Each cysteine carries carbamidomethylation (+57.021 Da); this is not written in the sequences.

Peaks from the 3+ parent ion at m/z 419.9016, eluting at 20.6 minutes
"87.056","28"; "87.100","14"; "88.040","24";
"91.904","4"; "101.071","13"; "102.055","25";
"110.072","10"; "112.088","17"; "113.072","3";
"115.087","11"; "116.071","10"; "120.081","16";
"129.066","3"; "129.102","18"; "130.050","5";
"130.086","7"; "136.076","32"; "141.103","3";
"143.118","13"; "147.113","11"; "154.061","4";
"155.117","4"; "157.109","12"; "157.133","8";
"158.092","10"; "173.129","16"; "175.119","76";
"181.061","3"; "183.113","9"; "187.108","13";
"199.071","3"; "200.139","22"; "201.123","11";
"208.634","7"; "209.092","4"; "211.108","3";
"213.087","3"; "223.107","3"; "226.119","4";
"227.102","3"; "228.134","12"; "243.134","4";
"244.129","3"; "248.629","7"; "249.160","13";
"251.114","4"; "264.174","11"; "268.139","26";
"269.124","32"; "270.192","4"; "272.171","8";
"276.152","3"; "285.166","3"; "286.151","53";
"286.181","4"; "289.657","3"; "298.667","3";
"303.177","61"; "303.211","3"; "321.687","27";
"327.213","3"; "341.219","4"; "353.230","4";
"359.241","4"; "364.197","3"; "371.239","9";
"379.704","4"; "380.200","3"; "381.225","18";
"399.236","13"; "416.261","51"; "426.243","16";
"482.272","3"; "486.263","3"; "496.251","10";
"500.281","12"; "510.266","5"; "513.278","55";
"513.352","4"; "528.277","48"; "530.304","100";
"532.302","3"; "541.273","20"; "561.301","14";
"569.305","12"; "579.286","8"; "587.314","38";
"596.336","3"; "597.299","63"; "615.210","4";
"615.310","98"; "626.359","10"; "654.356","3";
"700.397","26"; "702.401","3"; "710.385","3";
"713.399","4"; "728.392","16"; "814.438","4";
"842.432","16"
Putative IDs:
- ERLESLNIQR (firm, 99%)
Precursor mass error: -0.6 ppm
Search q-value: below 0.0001
Protein's organism: Homo sapiens
Measured neutral mass: 1256.683 Da
Explained peaks:
87.056: imm. N
101.071: imm. Q
102.055: a1+
112.088: imm. R-NH3
157.109: y1-H2O+
158.092: y1-NH3+
173.129: internal SL-CO
175.119: y1+
183.113: internal SL-H2O
200.139: internal LN-CO
201.123: internal SL
208.634: y3++
228.134: internal LN
243.134: internal LE
268.139: b2-H2O+
269.124: b2-NH3+
270.192: internal RL
285.166: y2-H2O+
286.151: b2+
303.177: y2+
341.219: internal LNI
371.239: a3+
381.225: b3-H2O+
399.236: b3+
416.261: y3+
486.263: internal RLES
500.281: a4+
510.266: b4-H2O+
513.278: y4-NH3+
528.277: b4+
530.304: y4+
587.314: a5+
597.299: b5-H2O+
615.310: b5+
626.359: y5-NH3+
700.397: a6+
710.385: b6-H2O+
713.399: y6-NH3+
728.392: b6+
814.438: a7+
842.432: b7+

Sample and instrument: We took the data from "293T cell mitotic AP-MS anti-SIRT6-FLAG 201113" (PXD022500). Species of origin: Homo sapiens. The study asks how SIRT6 and the anaphase-promoting complex (APC/C) regulate each other during mitosis. HEK293T cells stably expressing FLAG-tagged SIRT6 or an empty vector were arrested in mitosis with paclitaxel, and anti-FLAG immunoprecipitates were analysed by affinity purification mass spectrometry to find SIRT6 interaction partners. The digestion used trypsin. Fragmentation by HCD; spectra measured on Q Exactive HF.